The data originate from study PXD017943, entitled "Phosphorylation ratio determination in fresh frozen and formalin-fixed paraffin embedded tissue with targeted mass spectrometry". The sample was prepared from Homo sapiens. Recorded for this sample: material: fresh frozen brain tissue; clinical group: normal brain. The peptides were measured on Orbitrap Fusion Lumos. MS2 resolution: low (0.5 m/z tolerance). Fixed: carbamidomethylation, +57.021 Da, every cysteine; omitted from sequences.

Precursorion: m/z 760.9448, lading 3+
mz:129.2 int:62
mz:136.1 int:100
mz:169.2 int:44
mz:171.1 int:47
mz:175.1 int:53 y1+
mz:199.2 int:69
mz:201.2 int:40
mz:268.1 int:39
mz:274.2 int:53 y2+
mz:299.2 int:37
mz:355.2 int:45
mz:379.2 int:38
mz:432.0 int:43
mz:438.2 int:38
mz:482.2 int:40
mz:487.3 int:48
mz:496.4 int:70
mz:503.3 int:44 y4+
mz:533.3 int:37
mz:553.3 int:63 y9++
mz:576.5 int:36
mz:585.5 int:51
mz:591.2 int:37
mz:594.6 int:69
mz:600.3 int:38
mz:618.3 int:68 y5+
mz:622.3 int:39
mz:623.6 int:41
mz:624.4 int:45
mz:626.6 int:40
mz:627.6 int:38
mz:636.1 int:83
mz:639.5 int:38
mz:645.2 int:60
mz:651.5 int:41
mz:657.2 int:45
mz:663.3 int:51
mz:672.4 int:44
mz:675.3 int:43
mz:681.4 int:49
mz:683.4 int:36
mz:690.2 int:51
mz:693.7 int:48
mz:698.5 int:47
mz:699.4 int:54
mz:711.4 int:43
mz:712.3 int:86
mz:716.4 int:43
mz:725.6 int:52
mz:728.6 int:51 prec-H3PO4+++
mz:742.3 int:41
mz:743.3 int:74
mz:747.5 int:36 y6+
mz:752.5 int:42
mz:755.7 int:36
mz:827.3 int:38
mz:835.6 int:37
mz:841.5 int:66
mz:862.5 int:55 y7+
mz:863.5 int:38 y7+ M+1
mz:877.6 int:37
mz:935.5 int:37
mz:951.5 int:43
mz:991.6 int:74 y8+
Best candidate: ES[+79.9663]SES[+79.9663]TNTT[+79.9663]IEDEDTKVR
Confidence: very low
Competing matches: ES[+79.9663]SES[+79.9663]TNT[+79.9663]TIEDEDTKVR, very low; ESS[+79.9663]ES[+79.9663]TNTT[+79.9663]IEDEDTKVR, very low; ES[+79.9663]S[+79.9663]ESTNTT[+79.9663]IEDEDTKVR, very low